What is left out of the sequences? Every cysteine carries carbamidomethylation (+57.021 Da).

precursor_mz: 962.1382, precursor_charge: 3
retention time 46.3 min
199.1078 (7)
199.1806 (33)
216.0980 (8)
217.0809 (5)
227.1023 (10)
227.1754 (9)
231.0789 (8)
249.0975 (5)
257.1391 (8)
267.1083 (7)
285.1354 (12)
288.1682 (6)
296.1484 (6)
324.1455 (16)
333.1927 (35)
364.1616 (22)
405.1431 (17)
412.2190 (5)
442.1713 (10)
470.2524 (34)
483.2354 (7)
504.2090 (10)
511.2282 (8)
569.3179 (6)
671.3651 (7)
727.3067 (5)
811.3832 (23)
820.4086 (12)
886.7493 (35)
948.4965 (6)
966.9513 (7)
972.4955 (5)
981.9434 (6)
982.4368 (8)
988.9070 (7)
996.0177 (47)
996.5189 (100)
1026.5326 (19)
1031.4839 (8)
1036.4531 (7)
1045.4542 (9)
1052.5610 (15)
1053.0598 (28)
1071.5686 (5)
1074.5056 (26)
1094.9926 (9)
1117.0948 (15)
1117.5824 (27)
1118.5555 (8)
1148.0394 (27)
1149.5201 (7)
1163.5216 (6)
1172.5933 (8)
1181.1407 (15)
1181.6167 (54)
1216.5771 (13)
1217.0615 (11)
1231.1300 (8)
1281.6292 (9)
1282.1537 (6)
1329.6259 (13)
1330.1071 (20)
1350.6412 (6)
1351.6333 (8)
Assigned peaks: 333.1927 (y2 +WK), 470.2524 (y3 +H), 569.3179 (y4 +V), 1026.5326 (y9), 820.4086 (y15++), 1074.5056 (y19++), 1148.0394 (y20++ +F), 1216.5771 (y21++ +H), 1329.6259 (y23++ +PE), 886.7493 (y23+++), 227.1754 (b2 +LL), 412.2190 (y7-NH3++), 1149.5201 (b21-H2O++), 199.1806 (a2), 364.1616 (internal-PEH), 511.2282 (internal-PEHF), 727.3067 (internal-PEHFSE)
Candidates, best first:
1. LLPEHFSEYEVREGGDGEGTLVHWK - 90%
Formula: C130H190N34O41; Monoisotopic mass: 2883.3828 Da; Error: +3.5 ppm; Share of listed intensity explained: 33%; Bonds covered: 9 of 24; Precursor neutral mass: 2883.393 Da

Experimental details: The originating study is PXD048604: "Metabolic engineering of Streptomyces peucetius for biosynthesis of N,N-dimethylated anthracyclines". Species sampled: Streptomyces peucetius subsp. caesius. The peptides result from digestion with trypsin. Spectra were acquired by HCD fragmentation; the instrument was Q Exactive HF.